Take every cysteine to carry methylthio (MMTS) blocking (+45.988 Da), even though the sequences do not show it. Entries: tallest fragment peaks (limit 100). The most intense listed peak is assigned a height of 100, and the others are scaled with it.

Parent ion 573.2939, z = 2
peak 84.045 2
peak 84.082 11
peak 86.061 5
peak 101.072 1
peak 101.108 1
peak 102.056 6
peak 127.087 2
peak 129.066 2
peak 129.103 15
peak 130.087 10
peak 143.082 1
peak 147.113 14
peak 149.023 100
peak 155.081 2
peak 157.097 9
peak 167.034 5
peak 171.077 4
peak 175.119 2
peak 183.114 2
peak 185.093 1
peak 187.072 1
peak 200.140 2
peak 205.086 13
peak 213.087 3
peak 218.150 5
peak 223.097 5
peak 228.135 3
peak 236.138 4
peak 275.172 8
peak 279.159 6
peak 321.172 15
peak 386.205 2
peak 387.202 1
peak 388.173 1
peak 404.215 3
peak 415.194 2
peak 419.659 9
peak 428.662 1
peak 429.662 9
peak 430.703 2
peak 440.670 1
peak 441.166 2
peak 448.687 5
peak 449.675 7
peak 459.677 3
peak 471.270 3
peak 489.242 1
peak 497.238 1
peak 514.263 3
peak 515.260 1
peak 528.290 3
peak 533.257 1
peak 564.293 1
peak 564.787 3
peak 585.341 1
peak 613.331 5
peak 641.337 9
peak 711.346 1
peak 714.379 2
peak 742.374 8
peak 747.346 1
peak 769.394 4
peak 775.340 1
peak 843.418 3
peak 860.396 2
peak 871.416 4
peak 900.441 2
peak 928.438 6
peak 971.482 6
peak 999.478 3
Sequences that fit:
1. REEVVEEGAK, 0.99
Formula: C47H80N14O19; Calculated monoisotopic mass: 1144.5724 Da; Explained intensity: 33%; Bonds covered: 7 of 9; Species: Homo sapiens; Order not shown by the fragments: R1-E3
Fragment assignments: 84.045 imm(E-H2O), 84.082 imm(K-NH3), 101.108 imm(K), 102.056 imm(E), 129.103 y1-H2O, 130.087 y1-NH3, 147.113 y1, 200.140 y2-H2O, 218.150 y2, 275.172 y3, 386.205 y4-H2O, 387.202 a3, 404.215 y4, 415.194 b3, 497.238 b4-NH3, 514.263 b4, 533.257 y5, 564.293 precursor-H2O++, 613.331 b5, 714.379 a6, 742.374 b6, 843.418 y8-NH3, 871.416 b7, 900.441 a8, 928.438 b8, 971.482 a9, 999.478 b9

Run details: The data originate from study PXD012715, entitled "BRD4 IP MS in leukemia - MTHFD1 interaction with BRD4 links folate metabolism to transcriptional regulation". Species: Homo sapiens. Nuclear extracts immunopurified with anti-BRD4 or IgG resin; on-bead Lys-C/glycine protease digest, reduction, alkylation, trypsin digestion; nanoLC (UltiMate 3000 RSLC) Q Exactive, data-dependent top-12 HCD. Sample conditions: material: nuclear extract of leukemia cells; treatment: IgG control pull-down; extract: BRD4 immunopurification, on-bead digest. Proteolysis was carried out with trypsin. Acquisition: HCD on Q Exactive.